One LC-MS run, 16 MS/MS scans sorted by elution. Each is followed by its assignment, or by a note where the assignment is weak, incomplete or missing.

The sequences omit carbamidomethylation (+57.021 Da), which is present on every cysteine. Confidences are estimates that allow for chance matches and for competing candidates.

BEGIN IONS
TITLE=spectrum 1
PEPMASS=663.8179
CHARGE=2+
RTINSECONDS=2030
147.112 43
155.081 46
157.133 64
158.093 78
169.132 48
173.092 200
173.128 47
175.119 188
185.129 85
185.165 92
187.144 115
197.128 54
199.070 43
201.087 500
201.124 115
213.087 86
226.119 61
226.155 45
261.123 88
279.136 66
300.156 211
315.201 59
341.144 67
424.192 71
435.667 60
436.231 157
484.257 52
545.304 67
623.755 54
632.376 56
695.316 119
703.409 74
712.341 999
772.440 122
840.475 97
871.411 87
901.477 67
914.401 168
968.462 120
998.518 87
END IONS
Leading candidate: AEVISDPYYGGR, probable
Source protein: Low molecular weight phosphotyrosine protein phosphatase (MMYC01_205937, A0A175W2D0)
Residues whose order the peaks leave open: A1-E2, S5-G11
What each peak is: 158.09 y1-NH3, 173.09 a2, 173.13 internal IS-CO, 175.12 y1, 201.09 b2, 201.12 internal IS, 213.09 internal DP, 261.12 internal PY, 300.16 b3, 695.32 y6-NH3, 914.40 y8

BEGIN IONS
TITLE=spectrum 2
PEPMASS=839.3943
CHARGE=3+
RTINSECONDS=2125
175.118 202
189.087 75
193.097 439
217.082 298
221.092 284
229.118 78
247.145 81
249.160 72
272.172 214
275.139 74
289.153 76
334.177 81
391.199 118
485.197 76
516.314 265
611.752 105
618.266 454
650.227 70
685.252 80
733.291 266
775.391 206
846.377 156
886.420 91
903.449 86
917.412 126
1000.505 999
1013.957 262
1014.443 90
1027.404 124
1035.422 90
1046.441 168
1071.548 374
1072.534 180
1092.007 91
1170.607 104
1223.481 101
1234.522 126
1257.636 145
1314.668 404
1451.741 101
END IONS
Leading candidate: GYIGVGDGDGSSHGSVAPQGSDVIER, confident
Source protein: Peptide hydrolase (MMYC01_203087, A0A175WE40)
Residues whose order the peaks leave open: G1-Y2, G6-S12, G20-D22, V23-E25
What each peak is: 175.12 y1, 193.10 a2, 221.09 b2, 334.18 b3, 391.20 b4, 485.20 internal PQGSD, 516.31 y4, 775.39 y7, 886.42 y8-NH3, 903.45 y8, 1000.51 y9, 1013.96 y21(2+), 1071.55 y10, 1092.01 y23(2+), 1170.61 y11, 1257.64 y12, 1314.67 y13, 1451.74 y14

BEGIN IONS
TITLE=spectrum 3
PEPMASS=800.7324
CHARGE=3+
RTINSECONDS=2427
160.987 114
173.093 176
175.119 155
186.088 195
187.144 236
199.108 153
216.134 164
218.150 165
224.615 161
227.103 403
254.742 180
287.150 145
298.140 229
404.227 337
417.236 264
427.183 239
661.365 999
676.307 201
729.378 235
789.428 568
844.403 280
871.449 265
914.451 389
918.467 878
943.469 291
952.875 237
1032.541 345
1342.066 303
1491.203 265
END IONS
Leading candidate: VSKLEDGDVPEAEIEQGSITAGR, probable
Source protein: RNA exonuclease 1 (MMYC01_210100, A0A175VPQ6)
Residues whose order the peaks leave open: V1-G7, P10-I14, G17-I19, T20-G22
What each peak is: 173.09 internal TA, 175.12 y1, 186.09 internal QG, 199.11 internal PE-CO, 216.13 internal SK, 227.10 internal PE, 298.14 internal PEA, 404.23 y4, 427.18 internal PEAE, 661.37 y7, 729.38 b7, 789.43 y8, 844.40 b8, 918.47 y9, 943.47 b9

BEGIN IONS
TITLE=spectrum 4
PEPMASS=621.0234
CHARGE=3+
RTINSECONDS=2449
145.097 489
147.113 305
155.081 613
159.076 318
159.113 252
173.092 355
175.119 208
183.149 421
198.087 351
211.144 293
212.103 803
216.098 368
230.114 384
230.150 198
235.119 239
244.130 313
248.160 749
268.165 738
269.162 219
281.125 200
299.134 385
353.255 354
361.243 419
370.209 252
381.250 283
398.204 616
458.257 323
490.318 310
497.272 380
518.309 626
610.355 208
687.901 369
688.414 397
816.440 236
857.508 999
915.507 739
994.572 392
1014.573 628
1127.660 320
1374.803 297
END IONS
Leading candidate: ATGASVPLGIHPSNVVITK, probable
Source protein: KOW domain-containing protein (MMYC01_202025, A0A175WEX7)
Residues whose order the peaks leave open: A1-T2, A4-V6, P7-I10, P12-V16
What each peak is: 145.10 a2, 147.11 y1, 155.08 b2-H2O, 173.09 b2, 198.09 internal GAS-H2O, 212.10 b3-H2O, 216.10 internal GAS, 230.11 b3, 230.15 y2-H2O, 248.16 y2, 268.17 internal PLG, 281.13 internal PSN-H2O, 299.13 internal PSN, 361.24 y3, 381.25 internal PLGI, 398.20 internal PSNV, 497.27 internal PSNVV, 518.31 internal PLGIH, 610.36 internal PSNVVI, 687.90 y13(2+), 857.51 y8, 994.57 y9, 1374.80 y13

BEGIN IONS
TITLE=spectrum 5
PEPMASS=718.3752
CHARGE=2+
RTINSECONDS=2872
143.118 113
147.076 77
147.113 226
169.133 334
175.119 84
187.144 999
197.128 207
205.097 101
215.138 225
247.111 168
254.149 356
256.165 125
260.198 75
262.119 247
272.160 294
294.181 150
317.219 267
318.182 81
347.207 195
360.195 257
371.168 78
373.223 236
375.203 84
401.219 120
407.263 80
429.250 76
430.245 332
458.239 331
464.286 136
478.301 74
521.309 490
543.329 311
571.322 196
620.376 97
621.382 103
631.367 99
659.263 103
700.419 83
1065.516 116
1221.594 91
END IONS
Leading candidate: TIGVSDADQAAIFK, confident
Source protein: Myosin-2 (MMYC01_200718, A0A175WE23)
Residues whose order the peaks leave open: T1-I2, S5-A10
What each peak is: 147.11 y1, 187.14 a2, 197.13 b2-H2O, 215.14 b2, 254.15 b3-H2O, 256.17 internal AAI, 272.16 b3, 294.18 y2, 407.26 y3, 478.30 y4, 1065.52 y10, 1221.59 y12

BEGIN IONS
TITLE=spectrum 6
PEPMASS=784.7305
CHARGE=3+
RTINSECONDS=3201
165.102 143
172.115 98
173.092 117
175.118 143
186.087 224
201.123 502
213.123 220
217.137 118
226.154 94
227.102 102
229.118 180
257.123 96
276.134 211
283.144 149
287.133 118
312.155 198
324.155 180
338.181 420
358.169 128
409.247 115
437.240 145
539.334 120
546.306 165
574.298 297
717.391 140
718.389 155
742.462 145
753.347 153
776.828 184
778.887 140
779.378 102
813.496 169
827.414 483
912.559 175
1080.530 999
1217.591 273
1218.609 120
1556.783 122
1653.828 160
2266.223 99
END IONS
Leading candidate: DITANAIPPELHPSNTTIEYR, probable
Source protein: Protein transport protein SEC23 (MMYC01_205844, A0A175W4P8)
Residues whose order the peaks leave open: D1-I2, T3-I7, P9-L11, P13-E19
What each peak is: 173.09 internal TA, 175.12 y1, 186.09 internal AN, 201.12 a2, 227.10 internal PE, 229.12 b2, 257.12 internal ANA, 287.13 internal TAN, 312.16 b3-H2O, 324.16 internal PPE, 338.18 y2, 358.17 internal TANA, 437.24 internal IPPE, 574.30 internal PPELH, 778.89 y13(2+), 827.41 y14(2+), 1080.53 y9, 1217.59 y10, 1653.83 y14

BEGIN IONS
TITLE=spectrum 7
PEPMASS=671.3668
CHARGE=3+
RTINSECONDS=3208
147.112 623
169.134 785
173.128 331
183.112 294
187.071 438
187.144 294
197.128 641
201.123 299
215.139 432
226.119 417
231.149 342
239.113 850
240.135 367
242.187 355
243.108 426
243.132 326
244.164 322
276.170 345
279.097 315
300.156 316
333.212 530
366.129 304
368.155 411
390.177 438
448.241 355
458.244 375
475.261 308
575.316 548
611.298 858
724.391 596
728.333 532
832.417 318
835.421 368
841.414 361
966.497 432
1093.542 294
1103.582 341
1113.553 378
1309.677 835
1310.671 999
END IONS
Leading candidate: FKDALKPVFNQLYDSVK, confident
Source protein: Ketol-acid reductoisomerase, mitochondrial (MMYC01_202957, A0A175WE38)
Residues whose order the peaks leave open: F1-K2, D3-L5, P7-V8, N10-Q11, S15-V16
What each peak is: 147.11 y1, 276.17 b2, 300.16 internal DAL, 333.21 y3, 366.13 internal YDS, 390.18 internal FNQ, 448.24 y4, 575.32 b5, 611.30 y5, 724.39 y6, 835.42 y7-NH3, 966.50 y8, 1113.55 y9, 1309.68 y11, 1310.67 y11 isotope

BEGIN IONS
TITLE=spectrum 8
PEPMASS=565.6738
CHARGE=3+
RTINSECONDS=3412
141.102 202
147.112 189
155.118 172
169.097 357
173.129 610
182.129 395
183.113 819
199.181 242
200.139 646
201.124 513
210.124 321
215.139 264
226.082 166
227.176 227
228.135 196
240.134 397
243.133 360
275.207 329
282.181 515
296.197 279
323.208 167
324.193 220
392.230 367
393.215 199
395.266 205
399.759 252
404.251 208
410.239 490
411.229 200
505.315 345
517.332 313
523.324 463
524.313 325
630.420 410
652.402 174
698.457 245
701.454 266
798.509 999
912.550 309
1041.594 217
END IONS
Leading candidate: QVLSILENPALLEKK, confident
Source protein: Glutamate pyruvate transaminase (MMYC01_200025, A0A150ASR7)
Residues whose order the peaks leave open: Q1-V2, L3-L6
What each peak is: 141.10 internal PA-CO, 147.11 y1, 169.10 internal PA, 173.13 internal LS-CO, 183.11 internal LS-H2O, 199.18 internal IL-CO, 200.14 a2, 201.12 internal LS, 210.12 b2-H2O, 215.14 internal LE-CO, 227.18 internal IL, 228.14 b2, 243.13 internal LE, 275.21 y2, 282.18 internal PAL, 323.21 b3-H2O, 324.19 b3-NH3, 395.27 internal PALL, 399.76 y7(2+), 404.25 y3, 410.24 b4-H2O, 411.23 b4-NH3, 517.33 y4, 523.32 b5-H2O, 524.31 b5-NH3, 630.42 y5, 652.40 internal PALLEK, 701.45 y6, 798.51 y7, 912.55 y8, 1041.59 y9

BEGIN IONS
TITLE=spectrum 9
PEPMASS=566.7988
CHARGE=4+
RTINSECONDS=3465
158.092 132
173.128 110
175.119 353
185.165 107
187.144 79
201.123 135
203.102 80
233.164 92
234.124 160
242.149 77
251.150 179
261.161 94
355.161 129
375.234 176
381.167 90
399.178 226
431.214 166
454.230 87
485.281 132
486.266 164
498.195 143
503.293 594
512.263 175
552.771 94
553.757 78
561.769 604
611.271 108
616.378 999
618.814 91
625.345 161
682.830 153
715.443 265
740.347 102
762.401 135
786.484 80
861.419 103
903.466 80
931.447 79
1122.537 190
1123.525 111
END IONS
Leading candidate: NFHLIHSSADLENAVIQTVR, confident
Source protein: Multifunctional fusion protein (MMYC01_202841, A0A175W9Z4)
Residues whose order the peaks leave open: N1-H3, S7-D10, L11-E12, T18-V19
What each peak is: 158.09 y1-NH3, 173.13 internal TV-CO, 175.12 y1, 201.12 internal TV, 234.12 a2, 242.15 internal IQ, 251.15 internal HL, 375.23 y3, 381.17 b3-H2O, 399.18 b3, 485.28 y4-H2O, 486.27 y4-NH3, 503.29 y4, 512.26 b4, 552.77 b10-H2O(2+), 561.77 b10(2+), 616.38 y5, 625.35 b5, 682.83 b12(2+), 715.44 y6, 762.40 b6, 786.48 y7, 1122.54 b10

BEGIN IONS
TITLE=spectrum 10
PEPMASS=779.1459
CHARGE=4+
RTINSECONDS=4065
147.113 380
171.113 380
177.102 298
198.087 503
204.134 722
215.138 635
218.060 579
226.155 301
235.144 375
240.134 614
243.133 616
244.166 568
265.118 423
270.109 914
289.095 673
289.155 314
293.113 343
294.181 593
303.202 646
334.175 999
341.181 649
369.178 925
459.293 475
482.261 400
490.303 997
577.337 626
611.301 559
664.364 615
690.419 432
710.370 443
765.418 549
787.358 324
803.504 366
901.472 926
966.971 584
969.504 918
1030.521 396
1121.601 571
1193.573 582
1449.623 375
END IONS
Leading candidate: ELLKDTDLSMDGSRLEEIVGFTYEKPK, probable
Source protein: UDP-arabinose 4-epimerase 1 (MMYC01_202321, A0A175WEL9)
Residues whose order the peaks leave open: E1-L2, L3-E17, I18-V19, G20-F21, Y23-K25
What each peak is: 147.11 y1, 215.14 a2, 226.16 y2-H2O, 243.13 b2, 244.17 y2, 664.36 y5, 765.42 y6, 966.97 b17(2+), 969.50 y8

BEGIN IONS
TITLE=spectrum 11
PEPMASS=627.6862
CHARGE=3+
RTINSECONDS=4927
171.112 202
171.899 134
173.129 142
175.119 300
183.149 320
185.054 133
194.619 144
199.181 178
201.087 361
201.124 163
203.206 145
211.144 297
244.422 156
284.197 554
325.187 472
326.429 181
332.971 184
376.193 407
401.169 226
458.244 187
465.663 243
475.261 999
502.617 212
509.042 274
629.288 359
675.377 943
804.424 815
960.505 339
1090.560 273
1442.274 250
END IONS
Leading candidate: LGLIPLNAEGVESLVNSR, probable
Source protein: DNA-directed RNA polymerase II subunit RPB3 (MMYC01_202369, A0A175W9L8)
Residues whose order the peaks leave open: L1-G2, I4-E9, G10-V11, S13-L14, N16-S17
What each peak is: 171.11 b2, 173.13 internal SL-CO, 175.12 y1, 183.15 internal IP-CO, 201.09 internal AE, 201.12 internal SL, 211.14 internal IP, 284.20 b3, 325.19 internal PLN, 376.19 y3, 475.26 y4, 675.38 y6, 804.42 y7, 960.51 y9

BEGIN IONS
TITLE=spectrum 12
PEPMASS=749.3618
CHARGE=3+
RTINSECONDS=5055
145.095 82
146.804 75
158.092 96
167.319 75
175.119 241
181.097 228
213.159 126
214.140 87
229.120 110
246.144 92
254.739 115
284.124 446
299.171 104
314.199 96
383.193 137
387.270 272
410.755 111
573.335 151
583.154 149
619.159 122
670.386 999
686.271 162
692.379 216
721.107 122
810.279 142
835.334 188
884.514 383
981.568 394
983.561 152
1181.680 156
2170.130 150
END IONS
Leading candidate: MPSFGEDAPADFPTLPADVLR, probable
Source protein: 6-hydroxytryprostatin B O-methyltransferase (MMYC01_208877, A0A175VSQ6)
Residues whose order the peaks leave open: M1-A8, P9-F12, T14-L15, A17-D18, V19-L20
What each peak is: 158.09 y1-NH3, 175.12 y1, 213.16 internal VL, 284.12 internal DAP, 383.19 internal PADV, 387.27 y3, 573.34 y5, 670.39 y6, 835.33 b8, 884.51 y8, 981.57 y9

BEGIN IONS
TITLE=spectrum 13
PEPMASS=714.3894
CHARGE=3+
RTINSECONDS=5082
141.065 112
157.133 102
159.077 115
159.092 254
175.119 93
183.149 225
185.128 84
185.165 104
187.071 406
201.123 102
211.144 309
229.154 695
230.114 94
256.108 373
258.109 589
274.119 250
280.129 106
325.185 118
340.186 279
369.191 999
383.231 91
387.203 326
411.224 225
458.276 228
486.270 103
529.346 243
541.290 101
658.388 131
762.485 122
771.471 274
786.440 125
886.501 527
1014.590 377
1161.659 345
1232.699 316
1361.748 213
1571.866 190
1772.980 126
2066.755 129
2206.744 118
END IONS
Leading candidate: ADALQAPLEAFKDLEILQR, confident
Source protein: Glucose--fructose oxidoreductase (MMYC01_205321, A0A175VYF4)
Residues whose order the peaks leave open: A1-D2, L4-A6, P7-L8, I16-Q18
What each peak is: 157.13 internal AL-CO, 159.08 a2, 175.12 y1, 183.15 internal PL-CO, 185.13 internal AL, 187.07 b2, 211.14 internal PL, 230.11 a3, 258.11 b3, 340.19 internal PLE, 411.22 internal APLE, 529.35 y4, 658.39 y5, 771.47 y6, 786.44 y13(2+), 886.50 y7, 1014.59 y8, 1161.66 y9, 1232.70 y10, 1361.75 y11, 1571.87 y13

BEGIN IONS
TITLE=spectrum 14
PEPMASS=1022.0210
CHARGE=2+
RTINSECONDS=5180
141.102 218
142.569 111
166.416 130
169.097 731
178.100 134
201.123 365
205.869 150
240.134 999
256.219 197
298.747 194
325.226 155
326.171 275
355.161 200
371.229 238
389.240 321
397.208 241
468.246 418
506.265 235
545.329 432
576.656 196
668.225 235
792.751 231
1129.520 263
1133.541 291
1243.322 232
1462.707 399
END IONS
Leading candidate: DLPAALTEVEGMGVDGVELK, probable
Source protein: Uncharacterized protein (MMYC01_209149, A0A175VSF8)
Residues whose order the peaks leave open: D1-P3, T7-V9, E10-D15, G16-V17, E18-K20
What each peak is: 201.12 a2, 240.13 internal PAA, 326.17 b3, 371.23 y3-H2O, 389.24 y3, 397.21 b4, 468.25 b5, 545.33 y5, 1133.54 y11, 1462.71 y14

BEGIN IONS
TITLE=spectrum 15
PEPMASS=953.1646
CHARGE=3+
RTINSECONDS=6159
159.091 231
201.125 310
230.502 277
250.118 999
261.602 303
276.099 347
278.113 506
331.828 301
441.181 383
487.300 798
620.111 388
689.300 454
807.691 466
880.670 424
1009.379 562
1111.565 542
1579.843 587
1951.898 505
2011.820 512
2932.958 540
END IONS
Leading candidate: NYYANPESLLLLIEIAATHEDVNVR, possible
What each peak is: 201.13 internal SL, 250.12 a2, 278.11 b2, 441.18 b3, 487.30 y4, 1111.57 y10, 1579.84 y14

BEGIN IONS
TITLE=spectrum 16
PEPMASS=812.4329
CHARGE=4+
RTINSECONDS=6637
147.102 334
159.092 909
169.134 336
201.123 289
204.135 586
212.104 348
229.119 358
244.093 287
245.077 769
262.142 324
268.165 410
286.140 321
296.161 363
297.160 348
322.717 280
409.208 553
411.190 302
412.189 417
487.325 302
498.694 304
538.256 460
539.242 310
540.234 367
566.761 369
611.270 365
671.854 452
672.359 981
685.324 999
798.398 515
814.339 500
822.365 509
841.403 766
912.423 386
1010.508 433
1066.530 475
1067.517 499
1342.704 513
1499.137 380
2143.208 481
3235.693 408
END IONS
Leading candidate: EGGVLGDVAPTILNAMGLPVPPEMTGSNLLVKG, possible
What each peak is: 204.14 y2, 244.09 b3, 671.85 y13(2+), 798.40 b9, 1342.70 y13

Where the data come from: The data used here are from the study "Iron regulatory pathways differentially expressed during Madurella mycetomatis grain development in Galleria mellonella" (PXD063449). organism=Madurella mycetomatis. Sample conditions: strain: MM55; material: mycelia; treatment: iron limitation; time: 7 days; medium: iron-deplete yeast nitrogen base with glucose and glutamine, pH 6.5; extract: SDS lysate, FASP tryptic digest. Digestion enzyme: trypsin. Precursors were fragmented using HCD; instrument: Q Exactive.